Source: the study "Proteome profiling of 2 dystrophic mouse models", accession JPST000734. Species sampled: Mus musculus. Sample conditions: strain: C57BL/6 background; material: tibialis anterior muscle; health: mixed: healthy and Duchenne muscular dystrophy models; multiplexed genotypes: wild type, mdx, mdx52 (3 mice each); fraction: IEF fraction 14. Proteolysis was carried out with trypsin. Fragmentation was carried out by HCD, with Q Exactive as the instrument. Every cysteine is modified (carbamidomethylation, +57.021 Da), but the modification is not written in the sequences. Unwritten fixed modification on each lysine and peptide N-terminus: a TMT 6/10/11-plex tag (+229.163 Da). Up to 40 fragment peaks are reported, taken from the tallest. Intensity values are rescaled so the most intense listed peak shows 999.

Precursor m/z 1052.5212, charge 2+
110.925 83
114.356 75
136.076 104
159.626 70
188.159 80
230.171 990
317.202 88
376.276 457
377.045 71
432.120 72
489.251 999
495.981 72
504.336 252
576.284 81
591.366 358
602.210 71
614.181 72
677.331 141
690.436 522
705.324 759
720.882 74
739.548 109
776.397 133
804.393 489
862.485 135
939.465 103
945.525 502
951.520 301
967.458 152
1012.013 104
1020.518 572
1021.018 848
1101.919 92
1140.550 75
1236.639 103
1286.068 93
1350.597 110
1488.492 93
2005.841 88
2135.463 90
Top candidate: SGDSEVYQM[Oxidation]GDVSQK
How sure: 0.99
Modifications: oxidation on M9 | Molecular formula: C82[13C]8H144N20[15N]2O33S | Calculated monoisotopic mass: 2103.0196 Da | Mass error: +3.9 ppm | Bond coverage: 11 of 14 | From protein: Single-stranded DNA-binding protein, mitochondrial (Ssbp1, Q9CYR0) | Species: Mus musculus
Ion assignments: 136.076: imm Y, 230.171: intact tag, 317.202: b1, 376.276: y1, 489.251: b3, 504.336: y2, 576.284: b4, 591.366: y3, 677.331: a5, 690.436: y4, 705.324: b5, 776.397: a6, 804.393: b6, 862.485: y6, 939.465: a7, 945.525: y7-CH4SO, 967.458: b7, 1020.518: precursor-CH4SO 2+, 1021.018: precursor-CH4SO 2+ 13C, 1236.639: y9-CH4SO, 1350.597: b11-CH4SO